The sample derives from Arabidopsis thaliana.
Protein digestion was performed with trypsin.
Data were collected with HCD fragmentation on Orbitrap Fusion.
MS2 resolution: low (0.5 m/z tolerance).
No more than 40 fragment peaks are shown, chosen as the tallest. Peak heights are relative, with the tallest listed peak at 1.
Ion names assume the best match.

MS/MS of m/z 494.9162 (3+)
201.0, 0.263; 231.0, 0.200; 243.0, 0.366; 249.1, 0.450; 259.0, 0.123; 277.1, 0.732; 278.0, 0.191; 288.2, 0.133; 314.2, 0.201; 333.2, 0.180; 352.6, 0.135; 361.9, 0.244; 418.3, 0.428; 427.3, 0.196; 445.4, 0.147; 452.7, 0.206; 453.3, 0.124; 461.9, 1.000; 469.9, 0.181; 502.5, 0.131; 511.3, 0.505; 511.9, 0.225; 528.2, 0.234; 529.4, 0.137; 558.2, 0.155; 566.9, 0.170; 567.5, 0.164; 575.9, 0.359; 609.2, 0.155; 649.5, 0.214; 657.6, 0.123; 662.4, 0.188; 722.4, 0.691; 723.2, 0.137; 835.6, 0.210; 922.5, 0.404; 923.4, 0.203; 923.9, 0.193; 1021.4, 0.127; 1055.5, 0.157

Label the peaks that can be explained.
y2 +SH (243.0); y3 +A (314.2); y4 +I (427.3); y5 +T (528.2); y7 +GH (722.4); y7²⁺ (361.9); y8 +L (835.6); y8²⁺ (418.3); y9 +S (922.5); y9²⁺ (461.9); y10 +V (1021.4); y10²⁺ (511.3); y11²⁺ +E (575.9); y12²⁺ +F (649.5); b3 +GQF (333.2); y10-H2O²⁺ (502.5); y11-H2O²⁺ (566.9); y7 13C (723.2); y9 13C (923.4)

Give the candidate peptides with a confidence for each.
GQFEVSLGHTIASH
Posterior probability: 0.99

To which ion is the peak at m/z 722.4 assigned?
The peak at m/z 722.4 is y7: the last 7 residues (GHTIASH), charge 1+.

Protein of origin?
(thale cress) hypothetical protein (AT9943_LOCUS13494, A0A7G2EWY9), residues 631 to 644 (not unique: other genes encoding it, 7).

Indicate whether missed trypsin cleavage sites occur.
Missed sites: 0.

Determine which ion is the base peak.
The signal at m/z 461.9 corresponds to y9²⁺, namely the last 9 residues (SLGHTIASH), charge 2+.